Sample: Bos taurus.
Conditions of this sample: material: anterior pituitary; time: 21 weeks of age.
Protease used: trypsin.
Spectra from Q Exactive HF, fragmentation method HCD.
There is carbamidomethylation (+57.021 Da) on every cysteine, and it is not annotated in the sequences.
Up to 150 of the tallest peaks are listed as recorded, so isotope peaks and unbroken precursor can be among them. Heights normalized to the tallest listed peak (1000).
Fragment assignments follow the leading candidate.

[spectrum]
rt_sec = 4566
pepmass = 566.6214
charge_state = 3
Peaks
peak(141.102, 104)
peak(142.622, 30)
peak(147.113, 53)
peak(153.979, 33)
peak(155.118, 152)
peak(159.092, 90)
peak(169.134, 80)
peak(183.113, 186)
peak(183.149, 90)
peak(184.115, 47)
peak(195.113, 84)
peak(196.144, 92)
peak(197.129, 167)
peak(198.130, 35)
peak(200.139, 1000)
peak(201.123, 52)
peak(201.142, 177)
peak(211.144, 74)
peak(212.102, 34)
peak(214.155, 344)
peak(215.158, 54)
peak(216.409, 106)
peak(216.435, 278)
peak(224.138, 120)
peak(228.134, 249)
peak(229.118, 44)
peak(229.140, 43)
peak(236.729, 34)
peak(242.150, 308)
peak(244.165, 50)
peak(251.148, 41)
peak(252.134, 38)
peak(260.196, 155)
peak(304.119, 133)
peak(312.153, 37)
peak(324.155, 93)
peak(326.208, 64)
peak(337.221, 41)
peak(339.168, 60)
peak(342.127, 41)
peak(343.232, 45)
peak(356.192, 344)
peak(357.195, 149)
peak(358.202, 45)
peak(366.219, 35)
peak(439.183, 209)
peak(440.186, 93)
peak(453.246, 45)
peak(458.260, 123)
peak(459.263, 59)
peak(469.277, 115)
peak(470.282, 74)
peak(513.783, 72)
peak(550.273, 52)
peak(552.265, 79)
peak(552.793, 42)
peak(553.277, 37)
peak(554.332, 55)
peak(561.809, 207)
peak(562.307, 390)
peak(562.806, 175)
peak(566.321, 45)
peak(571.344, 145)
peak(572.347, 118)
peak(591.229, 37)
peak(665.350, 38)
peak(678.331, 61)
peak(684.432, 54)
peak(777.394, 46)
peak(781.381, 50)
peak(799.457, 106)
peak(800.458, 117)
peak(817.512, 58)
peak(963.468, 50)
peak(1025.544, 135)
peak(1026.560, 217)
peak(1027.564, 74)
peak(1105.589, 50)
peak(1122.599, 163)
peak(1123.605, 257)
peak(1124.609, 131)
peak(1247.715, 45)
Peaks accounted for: 147.113 -> y1 | 159.092 -> imm. W | 214.155 -> a3 | 215.158 -> a3 13C | 224.138 -> b3-H2O | 242.150 -> b3 | 550.273 -> y4 | 678.331 -> y5 | 777.394 -> y6 | 963.468 -> y7
Peptide: AGLQAFFWVQDCKK
Confidence in the match: 0.90
Not ruled out: none close
Formula: C79H116N20O20S
Monoisotopic mass: 1696.8395 Da
Mass error: +1.7 ppm
Matched intensity: 13%
Bonds covered: 6 of 13
Order not fixed by the main ion series: A1-L3, Q4-F7, D11-K13